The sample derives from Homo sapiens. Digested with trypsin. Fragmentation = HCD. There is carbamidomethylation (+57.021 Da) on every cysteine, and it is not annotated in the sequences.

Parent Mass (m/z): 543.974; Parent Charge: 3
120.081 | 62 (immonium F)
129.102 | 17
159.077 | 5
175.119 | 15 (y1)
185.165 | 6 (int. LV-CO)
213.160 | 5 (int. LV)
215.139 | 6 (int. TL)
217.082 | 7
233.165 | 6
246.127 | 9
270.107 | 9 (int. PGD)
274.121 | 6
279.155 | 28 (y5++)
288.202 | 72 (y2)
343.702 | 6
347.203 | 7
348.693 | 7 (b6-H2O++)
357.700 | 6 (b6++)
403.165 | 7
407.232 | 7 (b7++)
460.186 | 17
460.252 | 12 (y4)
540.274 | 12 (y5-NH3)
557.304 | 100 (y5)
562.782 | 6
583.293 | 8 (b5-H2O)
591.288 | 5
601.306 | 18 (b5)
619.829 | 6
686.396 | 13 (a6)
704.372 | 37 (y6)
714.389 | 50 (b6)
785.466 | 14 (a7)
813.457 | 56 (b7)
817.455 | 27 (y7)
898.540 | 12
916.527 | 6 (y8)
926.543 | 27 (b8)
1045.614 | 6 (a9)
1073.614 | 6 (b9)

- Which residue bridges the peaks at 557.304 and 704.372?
  The residue matching the gap of 147.068 is phenylalanine (F), residue mass 147.068.

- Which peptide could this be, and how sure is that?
  QRQSTLVLFPGDLR (high, 99%)

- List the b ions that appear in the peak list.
  b5, b6, b7, b8 and b9.

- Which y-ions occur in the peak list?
  y1, y2, y4, y5, y6, y7 and y8.

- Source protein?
  Matrix metalloproteinase-9 (MMP9, P14780), residues 23 to 36.

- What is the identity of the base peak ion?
  The peak at m/z 557.304 belongs to y5, i.e. the last 5 residues (PGDLR), charge 1+.